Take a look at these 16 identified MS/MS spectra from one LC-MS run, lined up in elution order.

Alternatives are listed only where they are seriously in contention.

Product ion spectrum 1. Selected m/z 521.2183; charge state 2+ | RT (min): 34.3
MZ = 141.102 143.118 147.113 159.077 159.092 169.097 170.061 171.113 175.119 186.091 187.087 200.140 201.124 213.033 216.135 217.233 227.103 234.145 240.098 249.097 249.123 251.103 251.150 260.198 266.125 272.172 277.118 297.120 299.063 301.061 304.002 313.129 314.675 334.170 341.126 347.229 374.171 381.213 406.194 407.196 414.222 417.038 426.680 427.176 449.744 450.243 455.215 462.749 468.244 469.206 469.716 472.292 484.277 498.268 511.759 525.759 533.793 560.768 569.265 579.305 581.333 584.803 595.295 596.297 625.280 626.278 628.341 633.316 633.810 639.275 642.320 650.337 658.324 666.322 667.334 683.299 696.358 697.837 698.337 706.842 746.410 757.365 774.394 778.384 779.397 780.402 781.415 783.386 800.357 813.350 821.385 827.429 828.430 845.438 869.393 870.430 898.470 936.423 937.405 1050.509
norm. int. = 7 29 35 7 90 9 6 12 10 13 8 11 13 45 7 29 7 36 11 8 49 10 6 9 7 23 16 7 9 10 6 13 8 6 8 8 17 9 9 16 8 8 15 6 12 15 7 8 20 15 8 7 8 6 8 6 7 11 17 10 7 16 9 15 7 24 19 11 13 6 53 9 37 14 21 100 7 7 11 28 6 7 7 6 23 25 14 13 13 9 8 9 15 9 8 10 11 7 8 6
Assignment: DGWGGYGSDK, confident
Labelled peaks:
147.11: y1
406.19: y4
626.28: y6
683.30: y7
426.68: y8-NH3++
341.13: b3-H2O
159.09: imm. W

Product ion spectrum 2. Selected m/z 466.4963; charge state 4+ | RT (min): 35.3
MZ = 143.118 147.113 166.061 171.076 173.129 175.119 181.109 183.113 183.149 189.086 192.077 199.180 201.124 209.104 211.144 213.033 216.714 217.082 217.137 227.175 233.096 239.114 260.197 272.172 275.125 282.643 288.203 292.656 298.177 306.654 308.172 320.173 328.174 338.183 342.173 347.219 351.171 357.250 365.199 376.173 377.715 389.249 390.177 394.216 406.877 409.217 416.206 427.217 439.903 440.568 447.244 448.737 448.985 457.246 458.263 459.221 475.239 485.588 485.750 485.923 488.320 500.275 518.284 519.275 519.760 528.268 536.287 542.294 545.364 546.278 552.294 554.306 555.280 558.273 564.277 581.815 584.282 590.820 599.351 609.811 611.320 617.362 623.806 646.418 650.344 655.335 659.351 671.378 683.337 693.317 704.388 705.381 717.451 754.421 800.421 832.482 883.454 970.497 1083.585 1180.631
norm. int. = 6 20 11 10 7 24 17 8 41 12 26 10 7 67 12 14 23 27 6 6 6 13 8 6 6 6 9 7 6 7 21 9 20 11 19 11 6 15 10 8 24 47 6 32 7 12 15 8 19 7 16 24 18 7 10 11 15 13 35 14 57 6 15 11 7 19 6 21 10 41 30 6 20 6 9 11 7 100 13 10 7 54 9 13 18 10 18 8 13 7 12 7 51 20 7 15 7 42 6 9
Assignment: AHVTHHPISEHEVTLR, confident
Labelled peaks:
175.12: y1
288.20: y2
389.25: y3
488.32: y4
617.36: y5
754.42: y6
377.72: y6++
970.50: y8
485.75: y8++
1083.59: y9
542.29: y9++
1180.63: y10
590.82: y10++
394.22: y10+++
659.35: y11++
439.90: y11+++
485.59: y12+++
519.28: y13+++
552.29: y14+++
448.74: y15++++
209.10: b2
308.17: b3
409.22: b4
546.28: b5
683.34: b6
342.17: b6++
447.24: b8++
555.28: b10++
623.81: b11++
416.21: b11+++
459.22: b12+++
599.35: y5-H2O
581.82: y10-H2O++
650.34: y11-H2O++
528.27: b5-H2O
181.11: a2
518.28: a5
173.13: VT-CO internal
183.11: VT-H2O internal
183.15: PI-CO internal
189.09: SE-CO internal
201.12: VT internal
211.14: PI internal
217.08: SE internal
239.11: TH internal
275.13: HH internal
298.18: PIS internal
320.17: HVT-H2O internal
338.18: HVT internal
376.17: THH internal
427.22: PISE internal
475.24: HVTH internal
564.28: PISEH internal
693.32: PISEHE internal
448.99: y15++++ isotope
485.92: y12+++ isotope

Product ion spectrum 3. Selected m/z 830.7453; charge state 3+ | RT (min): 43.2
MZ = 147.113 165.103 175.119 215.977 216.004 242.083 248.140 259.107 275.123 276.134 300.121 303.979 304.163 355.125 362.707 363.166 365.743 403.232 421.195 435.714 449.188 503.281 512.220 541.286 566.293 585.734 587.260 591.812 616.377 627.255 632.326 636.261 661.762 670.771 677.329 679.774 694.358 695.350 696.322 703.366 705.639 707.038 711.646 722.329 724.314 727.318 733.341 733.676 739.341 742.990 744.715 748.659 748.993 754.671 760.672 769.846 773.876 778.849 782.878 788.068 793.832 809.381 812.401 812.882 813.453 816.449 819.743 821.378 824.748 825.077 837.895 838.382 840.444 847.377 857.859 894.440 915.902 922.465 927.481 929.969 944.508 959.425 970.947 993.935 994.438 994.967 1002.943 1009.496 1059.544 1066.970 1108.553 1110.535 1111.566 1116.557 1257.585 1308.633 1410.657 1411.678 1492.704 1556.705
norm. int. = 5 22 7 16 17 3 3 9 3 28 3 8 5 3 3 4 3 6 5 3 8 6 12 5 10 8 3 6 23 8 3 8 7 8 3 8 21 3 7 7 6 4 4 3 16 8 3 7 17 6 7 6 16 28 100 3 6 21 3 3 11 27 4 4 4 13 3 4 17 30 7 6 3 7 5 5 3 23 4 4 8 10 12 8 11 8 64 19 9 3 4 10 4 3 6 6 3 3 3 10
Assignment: EENPGQRPAVTETHQLAELNEK, confident
Labelled peaks:
147.11: y1
503.28: y4
632.33: y5
703.37: y6
816.45: y7
944.51: y8
541.29: y9++
591.81: y10++
840.44: y15++
1059.54: y19++
1116.56: y20++
744.72: y20+++
1308.63: b12
773.88: b14++
837.90: b15++
894.44: b16++
929.97: b17++
927.48: y8-NH3
355.13: b3-H2O
696.32: b13-H2O++
824.75: precursor-H2O+++
825.08: precursor-NH3+++

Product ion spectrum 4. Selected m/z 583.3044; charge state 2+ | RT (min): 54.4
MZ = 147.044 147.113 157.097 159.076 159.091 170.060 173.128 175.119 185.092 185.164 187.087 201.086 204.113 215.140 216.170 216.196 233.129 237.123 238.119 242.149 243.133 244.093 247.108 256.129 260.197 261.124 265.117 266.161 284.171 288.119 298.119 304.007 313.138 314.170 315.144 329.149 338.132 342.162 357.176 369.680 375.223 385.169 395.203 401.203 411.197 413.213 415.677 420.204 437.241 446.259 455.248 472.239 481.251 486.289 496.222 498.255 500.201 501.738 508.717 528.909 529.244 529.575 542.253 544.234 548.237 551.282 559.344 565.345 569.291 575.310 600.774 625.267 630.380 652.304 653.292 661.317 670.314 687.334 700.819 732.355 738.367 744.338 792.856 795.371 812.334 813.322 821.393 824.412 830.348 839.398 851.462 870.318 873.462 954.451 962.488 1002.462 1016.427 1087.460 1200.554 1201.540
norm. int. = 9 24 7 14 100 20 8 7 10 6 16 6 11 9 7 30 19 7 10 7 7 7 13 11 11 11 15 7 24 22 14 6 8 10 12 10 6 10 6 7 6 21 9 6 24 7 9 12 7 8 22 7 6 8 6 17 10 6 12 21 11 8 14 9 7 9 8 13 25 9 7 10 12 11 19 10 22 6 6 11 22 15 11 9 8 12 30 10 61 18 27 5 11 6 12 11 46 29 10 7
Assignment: WQLYAAQSAK, fairly confident
Labelled peaks:
147.11: y1
575.31: y6
738.37: y7
851.46: y8
315.14: b2
962.49: y9-NH3
481.25: y9-H2O++
298.12: b2-NH3
411.20: b3-NH3
1002.46: b9-NH3
159.09: imm. W
Looks chimeric with: YPSAELAWC(+57.02)QEEHK/3 at m/z 583.26, with b2 261.12, y2 284.17, y3 413.21, y4 542.25, b6 661.32, y5 670.31, b7 732.36, y6 830.35, y7 1016.43, y8 1087.46

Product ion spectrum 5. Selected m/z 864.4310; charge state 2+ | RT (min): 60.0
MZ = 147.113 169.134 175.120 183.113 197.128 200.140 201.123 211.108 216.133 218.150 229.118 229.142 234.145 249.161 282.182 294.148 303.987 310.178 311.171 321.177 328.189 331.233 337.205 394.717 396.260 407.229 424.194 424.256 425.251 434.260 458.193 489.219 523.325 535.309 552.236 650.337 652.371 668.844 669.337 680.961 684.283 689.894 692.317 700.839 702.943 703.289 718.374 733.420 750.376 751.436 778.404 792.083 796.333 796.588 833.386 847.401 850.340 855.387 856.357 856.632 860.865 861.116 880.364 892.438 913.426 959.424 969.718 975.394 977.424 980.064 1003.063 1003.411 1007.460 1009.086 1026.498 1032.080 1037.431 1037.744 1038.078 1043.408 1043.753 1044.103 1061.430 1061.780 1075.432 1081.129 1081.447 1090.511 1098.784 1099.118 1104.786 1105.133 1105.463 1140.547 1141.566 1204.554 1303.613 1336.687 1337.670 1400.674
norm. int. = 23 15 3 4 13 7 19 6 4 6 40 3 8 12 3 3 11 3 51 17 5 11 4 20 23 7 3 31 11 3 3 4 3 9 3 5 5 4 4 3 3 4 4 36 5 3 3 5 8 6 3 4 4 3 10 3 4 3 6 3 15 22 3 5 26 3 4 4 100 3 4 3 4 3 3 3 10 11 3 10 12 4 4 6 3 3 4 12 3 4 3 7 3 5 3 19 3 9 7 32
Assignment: EVVPVNIPEAQEEM(+15.99)K, confident
Labelled peaks:
147.11: y1
294.15: y2
552.24: y4
880.36: y7
977.42: y8
489.22: y8++
1090.51: y9
1204.55: y10
1303.61: y11
1400.67: y12
700.84: y12++
750.38: y13++
229.12: b2
328.19: b3
751.44: b7
913.43: y8-CH4SO
959.42: y8-H2O
1140.55: y10-CH4SO
668.84: y12-CH4SO++
718.37: y13-CH4SO++
211.11: b2-H2O
310.18: b3-H2O
407.23: b4-H2O
733.42: b7-H2O
201.12: a2
311.17: PVN internal
424.26: PVNI internal
684.28: PEAQEE internal

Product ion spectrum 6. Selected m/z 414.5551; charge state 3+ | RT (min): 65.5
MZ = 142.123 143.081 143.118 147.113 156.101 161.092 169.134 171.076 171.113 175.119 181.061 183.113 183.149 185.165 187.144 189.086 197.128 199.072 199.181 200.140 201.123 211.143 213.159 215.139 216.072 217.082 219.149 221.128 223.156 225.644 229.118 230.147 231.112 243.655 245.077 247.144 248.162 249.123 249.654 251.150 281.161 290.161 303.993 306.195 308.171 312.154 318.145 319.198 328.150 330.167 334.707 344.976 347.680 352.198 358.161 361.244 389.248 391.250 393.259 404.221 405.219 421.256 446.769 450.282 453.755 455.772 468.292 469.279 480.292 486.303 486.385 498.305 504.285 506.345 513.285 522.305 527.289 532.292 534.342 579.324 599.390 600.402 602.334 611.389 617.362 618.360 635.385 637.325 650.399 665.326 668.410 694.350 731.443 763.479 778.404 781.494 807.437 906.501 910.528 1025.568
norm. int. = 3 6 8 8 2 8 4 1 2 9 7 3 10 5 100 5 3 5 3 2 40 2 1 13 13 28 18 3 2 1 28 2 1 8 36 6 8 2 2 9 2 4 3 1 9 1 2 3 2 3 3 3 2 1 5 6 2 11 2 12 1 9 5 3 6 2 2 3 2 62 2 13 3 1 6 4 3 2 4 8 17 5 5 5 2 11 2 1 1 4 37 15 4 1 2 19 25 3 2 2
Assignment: STFVLDEFKR, fairly confident
Labelled peaks:
175.12: y1
450.28: y3
225.64: y3++
579.32: y4
290.16: y4++
694.35: y5
347.68: y5++
807.44: y6
404.22: y6++
906.50: y7
453.76: y7++
527.29: y8++
189.09: b2
281.16: y4-H2O++
171.08: b2-H2O
318.15: b3-H2O
161.09: a2

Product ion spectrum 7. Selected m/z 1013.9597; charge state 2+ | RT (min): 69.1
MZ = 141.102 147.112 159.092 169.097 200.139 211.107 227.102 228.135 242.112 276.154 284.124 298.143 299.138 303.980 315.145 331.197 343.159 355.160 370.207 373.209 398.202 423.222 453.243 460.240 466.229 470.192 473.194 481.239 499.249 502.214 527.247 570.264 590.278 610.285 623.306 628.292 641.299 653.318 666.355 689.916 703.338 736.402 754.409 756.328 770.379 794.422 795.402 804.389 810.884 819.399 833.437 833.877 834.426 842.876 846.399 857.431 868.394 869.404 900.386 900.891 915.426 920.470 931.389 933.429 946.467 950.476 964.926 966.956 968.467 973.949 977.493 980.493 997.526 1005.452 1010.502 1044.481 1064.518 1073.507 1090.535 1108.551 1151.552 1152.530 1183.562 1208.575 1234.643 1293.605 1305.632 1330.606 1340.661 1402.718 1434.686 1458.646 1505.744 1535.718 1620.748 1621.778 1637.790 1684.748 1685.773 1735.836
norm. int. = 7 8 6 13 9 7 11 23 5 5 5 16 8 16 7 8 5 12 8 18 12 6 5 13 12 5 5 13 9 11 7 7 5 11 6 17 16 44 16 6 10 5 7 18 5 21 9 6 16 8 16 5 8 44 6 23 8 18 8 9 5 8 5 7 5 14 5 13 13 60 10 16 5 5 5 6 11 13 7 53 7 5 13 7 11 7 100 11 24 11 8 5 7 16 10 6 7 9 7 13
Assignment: NLDPEQM(+15.99)SQVLDAM(+15.99)FEK, confident
Labelled peaks:
147.11: y1
276.15: y2
423.22: y3
570.26: y4
641.30: y5
756.33: y6
869.40: y7
968.47: y8
1183.56: y10
1330.61: y11
1458.65: y12
1684.75: y14
842.88: y14++
900.39: y15++
228.14: b2
343.16: b3
931.39: b8
950.48: y8-H2O
1620.75: y14-CH4SO
810.88: y14-CH4SO++
833.88: y14-H2O++
868.39: y15-CH4SO++
211.11: b2-NH3
200.14: a2
1005.45: precursor-NH3++
355.16: PEQ internal
900.89: y15++ isotope

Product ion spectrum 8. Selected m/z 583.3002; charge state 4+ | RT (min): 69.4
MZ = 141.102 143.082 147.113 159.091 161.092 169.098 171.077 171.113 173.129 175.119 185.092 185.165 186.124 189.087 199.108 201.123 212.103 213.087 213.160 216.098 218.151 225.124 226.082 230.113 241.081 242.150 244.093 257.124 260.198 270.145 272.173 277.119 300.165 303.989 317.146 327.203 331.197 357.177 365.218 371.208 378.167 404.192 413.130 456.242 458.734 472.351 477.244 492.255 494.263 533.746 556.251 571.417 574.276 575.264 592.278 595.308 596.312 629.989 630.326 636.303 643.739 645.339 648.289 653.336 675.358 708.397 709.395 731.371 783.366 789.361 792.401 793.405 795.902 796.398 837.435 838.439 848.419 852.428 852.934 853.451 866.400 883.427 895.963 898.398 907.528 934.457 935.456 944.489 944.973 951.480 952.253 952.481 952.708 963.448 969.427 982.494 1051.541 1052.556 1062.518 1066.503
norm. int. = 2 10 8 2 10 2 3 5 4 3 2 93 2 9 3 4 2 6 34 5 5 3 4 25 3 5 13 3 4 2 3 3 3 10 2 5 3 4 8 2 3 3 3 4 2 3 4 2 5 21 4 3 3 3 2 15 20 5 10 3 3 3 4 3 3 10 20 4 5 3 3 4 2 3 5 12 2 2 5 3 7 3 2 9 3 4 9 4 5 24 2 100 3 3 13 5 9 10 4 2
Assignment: LQSNPSLEGVSHVVVDEVHER, fairly confident
Labelled peaks:
175.12: y1
883.43: y7
982.49: y8
653.34: y11++
731.37: y13++
795.90: y14++
852.43: y15++
944.49: y17++
629.99: y17+++
242.15: b2
895.96: b17++
866.40: y7-NH3
225.12: b2-NH3
630.33: y17+++ isotope
796.40: y14++ isotope

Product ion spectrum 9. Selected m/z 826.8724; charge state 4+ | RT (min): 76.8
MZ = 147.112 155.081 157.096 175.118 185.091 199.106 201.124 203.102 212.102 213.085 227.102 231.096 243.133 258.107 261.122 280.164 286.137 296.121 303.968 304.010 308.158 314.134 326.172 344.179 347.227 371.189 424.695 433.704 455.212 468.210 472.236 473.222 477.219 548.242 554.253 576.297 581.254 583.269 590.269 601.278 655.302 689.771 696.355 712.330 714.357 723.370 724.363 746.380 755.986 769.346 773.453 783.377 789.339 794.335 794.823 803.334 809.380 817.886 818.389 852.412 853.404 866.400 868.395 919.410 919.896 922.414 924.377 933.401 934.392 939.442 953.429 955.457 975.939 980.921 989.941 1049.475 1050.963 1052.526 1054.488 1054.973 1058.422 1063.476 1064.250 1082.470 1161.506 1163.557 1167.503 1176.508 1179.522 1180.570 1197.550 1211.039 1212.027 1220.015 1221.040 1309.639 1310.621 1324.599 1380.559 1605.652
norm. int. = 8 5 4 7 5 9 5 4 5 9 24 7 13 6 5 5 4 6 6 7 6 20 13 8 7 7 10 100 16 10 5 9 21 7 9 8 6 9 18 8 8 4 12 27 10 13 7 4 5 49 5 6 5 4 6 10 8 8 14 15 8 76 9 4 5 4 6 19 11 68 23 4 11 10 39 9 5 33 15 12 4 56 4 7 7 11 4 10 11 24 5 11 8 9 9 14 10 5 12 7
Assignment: EAEEEFWHGQHPQPYIFPESPGGTSYER, confident
Labelled peaks:
175.12: y1
554.25: y4
655.30: y5
712.33: y6
769.35: y7
866.40: y8
433.70: y8++
953.43: y9
477.22: y9++
1082.47: y10
1179.52: y11
590.27: y11++
1058.42: b8
1380.56: b11
1605.65: b13
803.33: b13++
933.40: b15++
989.94: b16++
1063.48: b17++
1176.51: b19++
1220.02: b20++
424.70: y8-H2O++
468.21: y9-H2O++
1161.51: y11-H2O
581.25: y11-H2O++
794.34: b13-H2O++
794.82: b13-NH3++
924.38: b15-H2O++
980.92: b16-H2O++
1054.97: b17-NH3++
1167.50: b19-H2O++
1211.04: b20-H2O++
155.08: PG internal
157.10: SP-CO internal
185.09: SP internal
199.11: PE-CO internal
212.10: PGG internal
227.10: PE internal
261.12: PY internal
296.12: PES-H2O internal
314.13: PES internal
Looks chimeric with: ETLEQLSEFNDSLK/2 at m/z 826.91, with y1 147.11, b2 231.10, b3 344.18, y3 347.23, b4 473.22, y5 576.30, b5 601.28, y6 723.37, y7 852.41, y8 939.44, y9 1052.53

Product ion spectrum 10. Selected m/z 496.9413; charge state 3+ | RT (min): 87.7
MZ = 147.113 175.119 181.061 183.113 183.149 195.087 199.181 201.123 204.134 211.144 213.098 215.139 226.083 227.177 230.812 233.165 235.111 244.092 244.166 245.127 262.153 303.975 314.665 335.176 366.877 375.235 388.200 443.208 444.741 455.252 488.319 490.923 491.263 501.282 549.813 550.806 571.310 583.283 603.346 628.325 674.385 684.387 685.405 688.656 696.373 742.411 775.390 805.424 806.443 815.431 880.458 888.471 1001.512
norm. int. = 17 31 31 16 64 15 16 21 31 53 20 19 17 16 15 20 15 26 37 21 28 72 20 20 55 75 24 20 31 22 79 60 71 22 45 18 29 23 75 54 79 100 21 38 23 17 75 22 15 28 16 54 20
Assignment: KLEEALMADILSR, confident
Labelled peaks:
175.12: y1
262.15: y2
375.24: y3
488.32: y4
603.35: y5
674.39: y6
805.42: y7
571.31: b5
684.39: b6
815.43: b7
245.13: y2-NH3
491.26: precursor-NH3+++
Looks chimeric with: QDFPIIFHGVMGK/3 at m/z 496.93, with y1 147.11, y2 204.13, b2 244.09, y3 335.18, y6 628.33, y7 775.39, y8 888.47

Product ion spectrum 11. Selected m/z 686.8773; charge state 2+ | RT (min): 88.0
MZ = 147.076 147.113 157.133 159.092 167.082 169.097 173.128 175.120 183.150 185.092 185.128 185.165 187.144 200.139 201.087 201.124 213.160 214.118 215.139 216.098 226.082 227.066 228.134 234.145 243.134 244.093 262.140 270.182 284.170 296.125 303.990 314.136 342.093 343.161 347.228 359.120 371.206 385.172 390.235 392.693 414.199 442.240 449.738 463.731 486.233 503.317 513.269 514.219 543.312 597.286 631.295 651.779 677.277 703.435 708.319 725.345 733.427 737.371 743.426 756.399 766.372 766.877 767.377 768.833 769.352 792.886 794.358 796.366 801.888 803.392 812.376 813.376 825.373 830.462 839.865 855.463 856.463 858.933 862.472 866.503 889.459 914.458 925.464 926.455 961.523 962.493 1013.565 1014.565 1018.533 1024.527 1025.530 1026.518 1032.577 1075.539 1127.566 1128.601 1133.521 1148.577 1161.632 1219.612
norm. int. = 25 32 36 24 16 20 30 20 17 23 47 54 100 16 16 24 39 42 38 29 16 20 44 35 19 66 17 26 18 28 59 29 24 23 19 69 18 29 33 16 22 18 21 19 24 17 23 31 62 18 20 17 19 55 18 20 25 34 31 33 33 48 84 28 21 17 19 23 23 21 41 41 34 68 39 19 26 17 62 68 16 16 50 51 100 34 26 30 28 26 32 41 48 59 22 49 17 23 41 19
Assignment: ALINMSSLPALDK, fairly confident
Labelled peaks:
147.11: y1
262.14: y2
543.31: y5
743.43: y7
830.46: y8
1075.54: y10
185.13: b2
157.13: a2
Looks chimeric with: VNEAVEC(+57.02)LLSLK/2 at m/z 687.87, with b2 214.12, b3 343.16, y3 347.23, b4 414.20, b5 513.27, y6 733.43, y7 862.47, y9 1032.58

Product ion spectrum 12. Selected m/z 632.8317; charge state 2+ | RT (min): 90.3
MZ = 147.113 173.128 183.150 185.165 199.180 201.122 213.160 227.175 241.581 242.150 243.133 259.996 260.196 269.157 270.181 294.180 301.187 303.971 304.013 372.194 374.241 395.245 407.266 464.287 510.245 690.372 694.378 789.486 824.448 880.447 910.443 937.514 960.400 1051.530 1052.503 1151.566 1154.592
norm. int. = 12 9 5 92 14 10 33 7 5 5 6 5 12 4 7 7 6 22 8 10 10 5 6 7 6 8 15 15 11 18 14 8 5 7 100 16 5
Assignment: IVGDWTEGLFK, confident
Labelled peaks:
147.11: y1
294.18: y2
407.27: y3
464.29: y4
694.38: y6
880.45: y7
1052.50: y9
1151.57: y10
213.16: b2
270.18: b3
185.17: a2

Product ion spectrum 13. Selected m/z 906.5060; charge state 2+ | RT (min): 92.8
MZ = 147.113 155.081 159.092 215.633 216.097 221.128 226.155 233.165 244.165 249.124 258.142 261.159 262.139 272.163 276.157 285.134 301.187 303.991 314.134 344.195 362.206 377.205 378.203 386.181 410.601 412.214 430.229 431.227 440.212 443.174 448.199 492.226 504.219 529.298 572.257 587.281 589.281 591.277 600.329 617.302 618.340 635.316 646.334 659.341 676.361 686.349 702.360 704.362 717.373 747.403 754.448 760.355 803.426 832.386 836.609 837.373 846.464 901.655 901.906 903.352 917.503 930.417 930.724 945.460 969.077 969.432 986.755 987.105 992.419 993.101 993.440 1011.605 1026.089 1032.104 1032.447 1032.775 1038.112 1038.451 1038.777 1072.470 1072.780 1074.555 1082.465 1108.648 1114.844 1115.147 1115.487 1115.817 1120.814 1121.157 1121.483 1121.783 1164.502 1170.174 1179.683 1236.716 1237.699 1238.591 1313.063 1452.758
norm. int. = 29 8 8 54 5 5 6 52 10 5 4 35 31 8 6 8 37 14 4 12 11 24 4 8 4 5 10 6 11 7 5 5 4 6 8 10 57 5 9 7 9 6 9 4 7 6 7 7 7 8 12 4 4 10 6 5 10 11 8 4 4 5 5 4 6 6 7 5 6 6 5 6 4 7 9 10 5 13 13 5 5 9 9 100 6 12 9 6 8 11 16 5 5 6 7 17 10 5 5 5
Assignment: LFVSEGAPGSLPVLAAAGR, fairly confident
Labelled peaks:
754.45: y8
1011.61: y11
1108.65: y12
1179.68: y13
1236.72: y14
1452.76: y16
261.16: b2
704.36: b7
945.46: b10
686.35: b7-H2O
233.17: a2

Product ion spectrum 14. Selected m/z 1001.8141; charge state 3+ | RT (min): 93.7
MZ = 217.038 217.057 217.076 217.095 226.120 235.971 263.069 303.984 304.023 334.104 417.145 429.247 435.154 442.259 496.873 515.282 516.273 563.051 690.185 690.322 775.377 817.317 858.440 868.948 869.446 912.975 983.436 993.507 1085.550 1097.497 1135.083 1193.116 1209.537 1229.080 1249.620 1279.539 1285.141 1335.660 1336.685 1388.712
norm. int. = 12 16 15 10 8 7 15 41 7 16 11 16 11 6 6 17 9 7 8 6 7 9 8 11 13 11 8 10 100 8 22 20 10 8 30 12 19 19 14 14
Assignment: M(+15.99)DATANDVPSPYEVRGFPTIYFSPANK, fairly confident
Labelled peaks:
429.25: y4
516.27: y5
993.51: y17++
1085.55: y19++
1135.08: y20++
1249.62: y22++
1285.14: y23++
1335.66: y24++
263.07: b2
334.10: b3
435.15: b4
417.15: b4-H2O

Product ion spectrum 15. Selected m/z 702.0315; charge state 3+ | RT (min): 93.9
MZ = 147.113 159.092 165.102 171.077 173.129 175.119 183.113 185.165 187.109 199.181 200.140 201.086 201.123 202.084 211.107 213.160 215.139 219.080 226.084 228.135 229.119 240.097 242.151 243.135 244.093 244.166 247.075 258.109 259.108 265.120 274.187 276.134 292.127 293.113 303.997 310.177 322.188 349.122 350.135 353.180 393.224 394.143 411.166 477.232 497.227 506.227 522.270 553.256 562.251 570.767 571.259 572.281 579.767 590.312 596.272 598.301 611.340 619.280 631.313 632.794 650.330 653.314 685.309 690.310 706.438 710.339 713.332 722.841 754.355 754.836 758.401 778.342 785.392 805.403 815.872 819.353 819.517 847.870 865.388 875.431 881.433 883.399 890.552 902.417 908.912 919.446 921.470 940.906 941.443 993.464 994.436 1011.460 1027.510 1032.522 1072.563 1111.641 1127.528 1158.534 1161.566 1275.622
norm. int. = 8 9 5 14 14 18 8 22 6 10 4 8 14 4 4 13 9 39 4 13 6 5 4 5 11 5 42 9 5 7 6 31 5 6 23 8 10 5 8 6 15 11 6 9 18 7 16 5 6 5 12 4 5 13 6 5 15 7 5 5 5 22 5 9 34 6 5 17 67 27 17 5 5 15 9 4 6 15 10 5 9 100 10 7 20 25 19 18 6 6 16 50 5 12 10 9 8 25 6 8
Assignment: VLSLESSINELNSQLNESK, fairly confident
Labelled peaks:
147.11: y1
477.23: y4
590.31: y5
805.40: y7
919.45: y8
1032.52: y9
1161.57: y10
1275.62: y11
631.31: y17+++
213.16: b2
1072.56: b10
902.42: y8-NH3
572.28: y10-H2O++
611.34: b6-H2O
185.17: a2
Looks chimeric with: DMFQETMEAFR/2 at m/z 702.80, with y1 175.12, b2 247.08, y2 322.19, y3 393.22, b3 394.14, y4 522.27, y6 754.36, y7 883.40, y8 1011.46

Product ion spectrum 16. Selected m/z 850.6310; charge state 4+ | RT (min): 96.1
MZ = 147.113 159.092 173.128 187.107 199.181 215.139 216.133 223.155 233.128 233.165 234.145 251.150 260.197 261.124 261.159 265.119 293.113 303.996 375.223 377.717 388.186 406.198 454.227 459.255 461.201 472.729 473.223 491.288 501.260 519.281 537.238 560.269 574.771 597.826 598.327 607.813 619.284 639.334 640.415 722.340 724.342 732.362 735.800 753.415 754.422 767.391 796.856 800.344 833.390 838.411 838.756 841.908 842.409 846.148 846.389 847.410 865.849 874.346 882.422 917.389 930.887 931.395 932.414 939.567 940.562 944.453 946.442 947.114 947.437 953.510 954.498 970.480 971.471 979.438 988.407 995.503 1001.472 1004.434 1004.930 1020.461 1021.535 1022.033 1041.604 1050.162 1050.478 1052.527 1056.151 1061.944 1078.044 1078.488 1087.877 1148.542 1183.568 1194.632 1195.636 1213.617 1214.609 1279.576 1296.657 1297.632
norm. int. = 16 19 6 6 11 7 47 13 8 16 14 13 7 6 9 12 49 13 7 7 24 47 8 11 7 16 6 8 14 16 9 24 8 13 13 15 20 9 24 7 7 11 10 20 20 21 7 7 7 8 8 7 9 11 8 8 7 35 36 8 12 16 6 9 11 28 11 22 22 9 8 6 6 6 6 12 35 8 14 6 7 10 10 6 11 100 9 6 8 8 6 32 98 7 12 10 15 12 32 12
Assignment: LFPAGLDQTDM(+15.99)HGDSEYNIMFGPDIC(+57.02)GPGTK, fairly confident
Labelled peaks:
147.11: y1
459.26: y5
619.28: y6
732.36: y7
847.41: y8
944.45: y9
472.73: y9++
1001.47: y10
1148.54: y11
574.77: y11++
1279.58: y12
261.16: b2
1004.43: b18++
1020.46: y19-H2O++
233.17: a2
846.39: precursor-NH3++++
1004.93: b18++ isotope
Looks chimeric with: EYLIMGLDGATYDLK/2 at m/z 851.43, with y2 260.20, b2 293.11, y3 375.22, b3 406.20, b4 519.28, y5 639.33, y7 767.39, y8 882.42, y9 995.50, y10 1052.53, y11 1183.57, y12 1296.66

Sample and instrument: Sample organism: Bos taurus. Recorded for this sample: material: testes parenchyma. The digesting enzyme was trypsin. For these measurements the instrument was Q Exactive and fragmentation was done by HCD.